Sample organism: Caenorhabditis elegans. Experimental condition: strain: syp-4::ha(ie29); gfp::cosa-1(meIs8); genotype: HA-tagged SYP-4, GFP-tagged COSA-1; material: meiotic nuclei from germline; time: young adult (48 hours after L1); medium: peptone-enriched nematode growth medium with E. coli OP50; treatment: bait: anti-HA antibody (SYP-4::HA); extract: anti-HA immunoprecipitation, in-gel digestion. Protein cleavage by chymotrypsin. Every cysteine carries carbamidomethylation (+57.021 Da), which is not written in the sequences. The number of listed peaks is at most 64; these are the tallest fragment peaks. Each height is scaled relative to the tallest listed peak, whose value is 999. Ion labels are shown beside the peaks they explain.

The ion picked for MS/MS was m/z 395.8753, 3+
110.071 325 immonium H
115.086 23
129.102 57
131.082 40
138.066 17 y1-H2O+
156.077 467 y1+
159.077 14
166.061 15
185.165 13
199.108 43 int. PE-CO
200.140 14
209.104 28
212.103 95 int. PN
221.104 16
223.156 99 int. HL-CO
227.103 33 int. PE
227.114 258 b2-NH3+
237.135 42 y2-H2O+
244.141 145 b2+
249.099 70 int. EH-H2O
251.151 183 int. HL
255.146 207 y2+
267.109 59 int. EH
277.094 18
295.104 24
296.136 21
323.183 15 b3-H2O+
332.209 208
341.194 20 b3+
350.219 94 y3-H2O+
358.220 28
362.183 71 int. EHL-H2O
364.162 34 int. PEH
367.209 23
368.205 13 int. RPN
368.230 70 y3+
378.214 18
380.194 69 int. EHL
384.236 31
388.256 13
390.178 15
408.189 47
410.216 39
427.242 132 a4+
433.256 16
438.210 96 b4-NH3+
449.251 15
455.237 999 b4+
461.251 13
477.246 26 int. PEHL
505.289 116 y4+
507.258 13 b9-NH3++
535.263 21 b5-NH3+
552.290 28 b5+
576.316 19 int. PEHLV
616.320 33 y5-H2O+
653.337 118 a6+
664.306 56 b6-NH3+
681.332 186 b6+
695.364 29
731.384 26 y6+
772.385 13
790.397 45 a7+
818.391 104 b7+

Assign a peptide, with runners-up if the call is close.
- SRPNPEHLVH	99%